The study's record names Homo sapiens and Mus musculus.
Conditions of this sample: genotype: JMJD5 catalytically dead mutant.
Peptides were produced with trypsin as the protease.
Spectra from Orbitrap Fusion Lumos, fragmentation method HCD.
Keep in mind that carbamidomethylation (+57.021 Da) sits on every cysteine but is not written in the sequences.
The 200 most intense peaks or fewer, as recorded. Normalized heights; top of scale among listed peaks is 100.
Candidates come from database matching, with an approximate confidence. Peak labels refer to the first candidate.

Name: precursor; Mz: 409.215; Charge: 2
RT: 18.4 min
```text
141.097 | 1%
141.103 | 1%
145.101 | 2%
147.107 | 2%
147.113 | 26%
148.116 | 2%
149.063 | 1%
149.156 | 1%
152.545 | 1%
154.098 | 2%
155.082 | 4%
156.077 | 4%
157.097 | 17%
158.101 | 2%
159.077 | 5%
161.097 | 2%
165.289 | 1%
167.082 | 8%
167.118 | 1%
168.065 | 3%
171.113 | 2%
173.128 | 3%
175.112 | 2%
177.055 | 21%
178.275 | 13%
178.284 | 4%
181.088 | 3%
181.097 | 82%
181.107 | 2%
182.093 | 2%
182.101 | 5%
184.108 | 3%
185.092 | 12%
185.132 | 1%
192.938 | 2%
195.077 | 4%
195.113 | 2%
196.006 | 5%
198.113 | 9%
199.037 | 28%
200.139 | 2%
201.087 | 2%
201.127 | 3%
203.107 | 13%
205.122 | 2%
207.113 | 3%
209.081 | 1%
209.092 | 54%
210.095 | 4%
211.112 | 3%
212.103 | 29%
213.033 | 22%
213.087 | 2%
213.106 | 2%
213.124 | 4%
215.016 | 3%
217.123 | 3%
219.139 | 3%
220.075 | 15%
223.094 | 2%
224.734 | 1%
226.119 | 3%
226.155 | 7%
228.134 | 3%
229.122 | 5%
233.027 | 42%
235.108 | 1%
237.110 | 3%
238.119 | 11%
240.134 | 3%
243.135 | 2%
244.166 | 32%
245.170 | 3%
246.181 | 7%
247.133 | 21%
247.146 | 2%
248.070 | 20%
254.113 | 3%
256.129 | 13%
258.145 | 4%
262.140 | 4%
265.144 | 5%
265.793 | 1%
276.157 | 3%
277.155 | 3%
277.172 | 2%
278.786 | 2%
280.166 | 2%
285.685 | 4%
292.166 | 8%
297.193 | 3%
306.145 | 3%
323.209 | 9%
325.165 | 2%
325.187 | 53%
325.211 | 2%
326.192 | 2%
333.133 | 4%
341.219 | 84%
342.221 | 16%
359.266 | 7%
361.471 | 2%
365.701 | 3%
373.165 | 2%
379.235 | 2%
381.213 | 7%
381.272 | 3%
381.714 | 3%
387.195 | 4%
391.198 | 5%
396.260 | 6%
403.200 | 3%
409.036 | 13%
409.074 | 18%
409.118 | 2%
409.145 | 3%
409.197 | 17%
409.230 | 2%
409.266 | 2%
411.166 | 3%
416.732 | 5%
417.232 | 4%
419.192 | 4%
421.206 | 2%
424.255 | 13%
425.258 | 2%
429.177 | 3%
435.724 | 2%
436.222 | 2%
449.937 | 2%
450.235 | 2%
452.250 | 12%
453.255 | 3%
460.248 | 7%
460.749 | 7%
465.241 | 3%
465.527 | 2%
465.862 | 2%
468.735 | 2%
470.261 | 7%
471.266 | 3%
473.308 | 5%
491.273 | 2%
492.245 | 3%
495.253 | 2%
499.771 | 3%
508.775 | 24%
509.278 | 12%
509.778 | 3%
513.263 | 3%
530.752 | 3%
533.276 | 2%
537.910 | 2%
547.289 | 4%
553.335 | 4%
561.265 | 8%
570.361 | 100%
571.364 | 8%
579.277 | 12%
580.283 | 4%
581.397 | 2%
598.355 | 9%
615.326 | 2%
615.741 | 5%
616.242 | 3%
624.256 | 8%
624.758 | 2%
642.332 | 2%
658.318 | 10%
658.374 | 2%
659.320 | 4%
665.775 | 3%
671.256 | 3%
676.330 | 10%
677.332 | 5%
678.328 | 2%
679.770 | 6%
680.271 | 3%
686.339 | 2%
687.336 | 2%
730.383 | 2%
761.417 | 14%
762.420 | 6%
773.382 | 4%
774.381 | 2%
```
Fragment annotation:
147.113  y1+
148.116  y1+ isotope
220.075  a2+
246.181  y2+
248.070  b2+
277.172  y5-NH3++
285.685  y5++
359.266  y3+
365.701  y6++
473.308  y4+
553.335  y5-NH3+
570.361  y5+
571.364  y5+ isotope
Ranking:
* SCPNIVK: 0.98
Monoisotopic mass: 816.4164 Da
Bonds covered: 6 of 6
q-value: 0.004
Protein's organism: Homo sapiens
Order not shown by the fragments: none